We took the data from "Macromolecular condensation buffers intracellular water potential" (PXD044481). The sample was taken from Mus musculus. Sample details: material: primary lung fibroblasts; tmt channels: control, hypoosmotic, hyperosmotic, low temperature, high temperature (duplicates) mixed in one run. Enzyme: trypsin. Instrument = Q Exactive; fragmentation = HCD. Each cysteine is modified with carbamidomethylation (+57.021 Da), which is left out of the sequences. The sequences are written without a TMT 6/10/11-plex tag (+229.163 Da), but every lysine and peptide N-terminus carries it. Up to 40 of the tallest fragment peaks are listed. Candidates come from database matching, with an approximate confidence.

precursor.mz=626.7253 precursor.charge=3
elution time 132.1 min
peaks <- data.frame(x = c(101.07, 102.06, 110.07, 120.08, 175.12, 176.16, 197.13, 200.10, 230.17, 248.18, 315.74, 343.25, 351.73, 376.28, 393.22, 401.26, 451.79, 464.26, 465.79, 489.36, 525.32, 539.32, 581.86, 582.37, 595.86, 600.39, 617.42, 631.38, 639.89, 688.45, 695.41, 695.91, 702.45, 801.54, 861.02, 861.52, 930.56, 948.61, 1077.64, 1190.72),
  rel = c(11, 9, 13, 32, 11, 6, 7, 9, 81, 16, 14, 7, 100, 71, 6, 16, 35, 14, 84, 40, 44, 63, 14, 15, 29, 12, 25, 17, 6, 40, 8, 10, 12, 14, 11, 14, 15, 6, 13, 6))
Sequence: KDVEFLAQLK
Probability correct: 99%
Mods: only the fixed ones
Formula: C79[13C]12H151N16[15N]3O22
Mass error: -2.9 ppm
Protein's organism: Mus musculus
Residues the ladder does not order: K1-D2
Peak assignments: b(2)^2+ at 351.73 | b(4)^2+ at 465.79 | whole tag at 230.17 | y(1) at 376.28 | b(5)^2+ at 539.32 | y(4) at 688.45 | y(2) at 489.36 | imm(F) at 120.08 | b(6)^2+ at 595.86 | y(3) at 617.42 | b(7)^2+ at 631.38 | b(3)^2+ at 401.26 | b(4) at 930.56 | b(5) at 1077.64 | y(3)-NH3 at 600.39 | b(2) at 702.45 | imm(Q) at 101.07 | b(8)^2+ isotope at 695.91 | int AQ at 200.10 | imm(E) at 102.06 | b(8)^2+ at 695.41 | b(6) at 1190.72 | y(6) at 948.61